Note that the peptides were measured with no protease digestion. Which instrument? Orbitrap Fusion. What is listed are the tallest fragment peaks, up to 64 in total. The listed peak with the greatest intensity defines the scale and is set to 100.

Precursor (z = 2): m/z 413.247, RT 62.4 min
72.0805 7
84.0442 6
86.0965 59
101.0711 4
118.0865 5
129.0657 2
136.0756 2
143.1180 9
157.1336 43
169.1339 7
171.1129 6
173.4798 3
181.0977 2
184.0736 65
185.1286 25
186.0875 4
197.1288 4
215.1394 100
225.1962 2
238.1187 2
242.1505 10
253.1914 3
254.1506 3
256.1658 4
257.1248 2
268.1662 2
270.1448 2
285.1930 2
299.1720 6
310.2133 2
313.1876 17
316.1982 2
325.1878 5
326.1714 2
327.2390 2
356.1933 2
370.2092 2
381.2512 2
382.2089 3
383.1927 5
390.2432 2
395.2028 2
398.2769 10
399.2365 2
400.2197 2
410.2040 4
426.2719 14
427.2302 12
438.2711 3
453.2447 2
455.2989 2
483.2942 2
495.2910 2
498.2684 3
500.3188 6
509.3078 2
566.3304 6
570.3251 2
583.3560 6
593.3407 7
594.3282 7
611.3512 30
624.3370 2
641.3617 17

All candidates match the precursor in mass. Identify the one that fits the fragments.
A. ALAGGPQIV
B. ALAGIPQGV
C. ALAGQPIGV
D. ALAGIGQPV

D

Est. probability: 99%
Fragment matches: 72.0805: V immonium; 84.0442: Q-NH3 immonium; 86.0965: L/I immonium; 101.0711: Q immonium; 118.0865: y1; 129.0657: int AG; 143.1180: int GI-CO; 157.1336: a2; 171.1129: int GI; 185.1286: b2; 186.0875: int GQ; 197.1288: y2-H2O; 215.1394: y2; 242.1505: int LAG; 256.1658: b3; 285.1930: a4; 299.1720: int IGQ; 313.1876: b4; 325.1878: y3-H2O; 326.1714: y3-NH3; 356.1933: int GIGQ; 382.2089: y4-H2O; 383.1927: y4-NH3; 398.2769: a5; 400.2197: y4; 426.2719: b5; 455.2989: a6; 483.2942: b6; 570.3251: y6; 583.3560: a7; 593.3407: b7-H2O; 594.3282: b7-NH3; 611.3512: b7; 624.3370: y7-NH3; 641.3617: y7